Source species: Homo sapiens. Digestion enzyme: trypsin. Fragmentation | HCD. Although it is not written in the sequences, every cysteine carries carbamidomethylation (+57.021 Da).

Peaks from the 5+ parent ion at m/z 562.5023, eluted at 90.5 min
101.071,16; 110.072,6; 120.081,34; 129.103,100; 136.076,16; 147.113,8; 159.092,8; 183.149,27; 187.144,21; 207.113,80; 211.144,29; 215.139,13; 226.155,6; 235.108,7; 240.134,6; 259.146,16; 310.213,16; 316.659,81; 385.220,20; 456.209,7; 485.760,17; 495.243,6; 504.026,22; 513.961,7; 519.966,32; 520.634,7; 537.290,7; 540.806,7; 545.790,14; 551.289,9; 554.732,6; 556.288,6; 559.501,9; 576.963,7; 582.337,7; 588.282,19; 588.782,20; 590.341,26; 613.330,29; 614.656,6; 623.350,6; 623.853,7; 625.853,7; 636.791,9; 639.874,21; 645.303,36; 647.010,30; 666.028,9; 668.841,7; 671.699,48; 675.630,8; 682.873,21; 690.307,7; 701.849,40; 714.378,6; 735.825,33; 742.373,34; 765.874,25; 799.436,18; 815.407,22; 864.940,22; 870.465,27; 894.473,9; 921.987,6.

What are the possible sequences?
RLDIDEKPLVVQLNWNKDDREGR
Probability: 99%
Could also be: none in contention

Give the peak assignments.
imm Q = 101.071, imm W = 159.092, y4++ = 259.146, int. PLV = 310.213, y5++ = 316.659, b3+ = 385.220, y8++ = 495.243, b9++ = 540.806, y14+++ = 576.963, y9++ = 588.282, y9++ isotope = 588.782, b10++ = 590.341, b5+ = 613.330, y15+++ = 614.656, y10-NH3++ = 636.791, b11++ = 639.874, y10++ = 645.303, y16+++ = 647.010, y11++ = 701.849, a6+ = 714.378, b6+ = 742.373, y12++ = 765.874, y13++ = 815.407, y14++ = 864.940, b7+ = 870.465

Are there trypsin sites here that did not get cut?
3 altogether: after R1, K17 and R20.

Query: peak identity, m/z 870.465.
m/z 870.465 corresponds to b7+, i.e. the first 7 residues (RLDIDEK), charge 1+.

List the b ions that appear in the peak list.
b3, b5, b6, b7, b9, b10 and b11.